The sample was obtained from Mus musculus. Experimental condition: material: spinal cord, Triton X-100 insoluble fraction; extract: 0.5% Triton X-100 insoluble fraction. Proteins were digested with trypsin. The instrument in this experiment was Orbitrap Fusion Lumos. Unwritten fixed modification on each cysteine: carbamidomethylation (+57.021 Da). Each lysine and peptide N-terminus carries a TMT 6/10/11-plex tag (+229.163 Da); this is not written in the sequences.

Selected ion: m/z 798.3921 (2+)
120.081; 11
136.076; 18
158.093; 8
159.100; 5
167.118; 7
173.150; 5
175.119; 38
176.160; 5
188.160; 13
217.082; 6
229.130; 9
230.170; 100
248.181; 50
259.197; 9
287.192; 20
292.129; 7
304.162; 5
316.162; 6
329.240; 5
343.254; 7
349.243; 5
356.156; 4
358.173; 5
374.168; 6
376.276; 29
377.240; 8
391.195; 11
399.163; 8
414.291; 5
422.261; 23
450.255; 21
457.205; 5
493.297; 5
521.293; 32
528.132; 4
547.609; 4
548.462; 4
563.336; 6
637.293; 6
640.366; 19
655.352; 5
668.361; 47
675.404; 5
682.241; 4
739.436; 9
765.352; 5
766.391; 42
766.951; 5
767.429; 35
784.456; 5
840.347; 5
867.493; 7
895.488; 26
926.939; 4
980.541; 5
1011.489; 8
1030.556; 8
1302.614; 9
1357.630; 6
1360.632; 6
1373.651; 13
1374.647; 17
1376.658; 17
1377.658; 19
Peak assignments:
230.170,tag ion
668.361,b(4)
766.391,parent-CH4SO++
175.119,y(1)
767.429,b(5)
521.293,b(3)
895.488,b(6)
422.261,a(2)
450.255,b(2)
287.192,b(1)
640.366,a(4)
136.076,Y immonium
120.081,F immonium
391.195,y(3)
259.197,a(1)
739.436,a(5)
1011.489,y(8)-CH4SO
158.093,y(1)-NH3
867.493,a(6)
374.168,y(3)-NH3
637.293,y(5)-CH4SO
304.162,y(2)
765.352,y(6)-CH4SO
493.297,a(3)
Leading candidate: GYAFVQYM[Oxidation]SER, probability 0.99
Elemental formula: C69[13C]4H107N16[15N]O21S | Monoisotopic mass: 1594.7653 Da | Precursor mass error: +2.7 ppm | Share of listed intensity explained: 60% | Bond coverage: 9 of 10 | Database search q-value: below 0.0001 | Protein's organism: Mus musculus | Measured neutral mass: 1594.770 Da